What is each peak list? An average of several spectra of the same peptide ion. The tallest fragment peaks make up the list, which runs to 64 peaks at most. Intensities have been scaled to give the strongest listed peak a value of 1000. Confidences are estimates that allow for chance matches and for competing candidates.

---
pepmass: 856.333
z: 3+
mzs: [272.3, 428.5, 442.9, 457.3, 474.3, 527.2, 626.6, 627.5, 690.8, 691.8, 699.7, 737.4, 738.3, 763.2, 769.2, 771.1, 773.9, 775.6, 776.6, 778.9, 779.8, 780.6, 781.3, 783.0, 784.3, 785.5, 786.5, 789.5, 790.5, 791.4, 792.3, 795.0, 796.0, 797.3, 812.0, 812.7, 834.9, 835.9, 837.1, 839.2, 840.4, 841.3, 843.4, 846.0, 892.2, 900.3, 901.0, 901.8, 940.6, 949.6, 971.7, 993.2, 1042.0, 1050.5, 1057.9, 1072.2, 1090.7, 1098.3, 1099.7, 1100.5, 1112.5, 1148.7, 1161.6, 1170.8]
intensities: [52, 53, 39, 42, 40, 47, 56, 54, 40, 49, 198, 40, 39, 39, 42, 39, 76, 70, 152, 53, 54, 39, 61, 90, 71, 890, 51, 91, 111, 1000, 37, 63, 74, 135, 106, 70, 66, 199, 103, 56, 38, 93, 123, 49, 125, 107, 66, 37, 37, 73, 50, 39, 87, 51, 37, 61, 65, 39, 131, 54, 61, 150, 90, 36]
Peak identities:
272.3,y2 +PK[+28.0313]
626.6,y5 +VVK[+28.0313]
690.8,y11(2+)
892.2,y15(2+)
949.6,y16(2+) +D
900.3,b7
1072.2,b9 +GD
1148.7,b19(2+)
699.7,y12-H3PO4(2+)
457.3,b4-H3PO4
1099.7,b19-H3PO4(2+)
785.5,y14-H3PO4(2+) or b6
797.3,y13-NH3(2+) or y13-H2O(2+)
Top candidate: [+28.0313]-TEES[+79.9663]DDDGDDS[+79.9663]EAEEEVVK[+28.0313]PK[+28.0313]
Confidence: toss-up, 60%
Other candidates: [+28.0313]-T[+79.9663]EESDDDGDDS[+79.9663]EAEEEVVK[+28.0313]PK[+28.0313] [toss-up, 40%]
The peaks do not settle the modification site.
From protein: Formamidopyrimidine-DNA glycosylase (FPG1, O80358) | Position in protein: 341-361 | Taxon: Arabidopsis thaliana

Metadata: Taxon: Arabidopsis thaliana. Which fragmentation method? CID. Fragments were measured at unit resolution, so match them within 0.5 m/z.